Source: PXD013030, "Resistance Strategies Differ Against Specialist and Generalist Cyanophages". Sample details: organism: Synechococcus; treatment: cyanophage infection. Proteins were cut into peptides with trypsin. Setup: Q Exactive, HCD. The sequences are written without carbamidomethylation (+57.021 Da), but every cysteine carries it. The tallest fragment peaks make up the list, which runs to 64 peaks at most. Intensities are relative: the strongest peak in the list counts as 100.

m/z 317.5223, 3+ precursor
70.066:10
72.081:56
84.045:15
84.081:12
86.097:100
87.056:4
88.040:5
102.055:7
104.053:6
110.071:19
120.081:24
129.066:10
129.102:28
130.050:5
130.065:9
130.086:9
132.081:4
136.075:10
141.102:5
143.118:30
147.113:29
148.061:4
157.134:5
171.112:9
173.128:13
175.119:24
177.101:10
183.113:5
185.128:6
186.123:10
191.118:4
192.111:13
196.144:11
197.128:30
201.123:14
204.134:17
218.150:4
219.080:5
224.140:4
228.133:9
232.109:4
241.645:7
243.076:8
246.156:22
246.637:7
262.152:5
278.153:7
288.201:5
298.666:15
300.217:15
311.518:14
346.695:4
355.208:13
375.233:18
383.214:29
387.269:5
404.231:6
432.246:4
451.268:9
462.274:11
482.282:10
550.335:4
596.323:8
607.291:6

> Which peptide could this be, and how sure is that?
QILNVHAR (very strong)

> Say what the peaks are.
175.119 [y1], 246.156 [y2], 383.214 [y3], 192.111 [y3++], 482.282 [y4], 241.645 [y4++], 596.323 [y5], 298.666 [y5++], 355.208 [y6++], 346.695 [y6-NH3++], 224.140 [b2-H2O], 451.268 [b4-H2O], 550.335 [b5-H2O], 311.518 [parent-H2O+++], 228.133 [internal-LN], 72.081 [Imm-V], 84.045 [Imm-Q-NH3], 86.097 [Imm-L/I], 87.056 [Imm-N], 110.071 [Imm-H]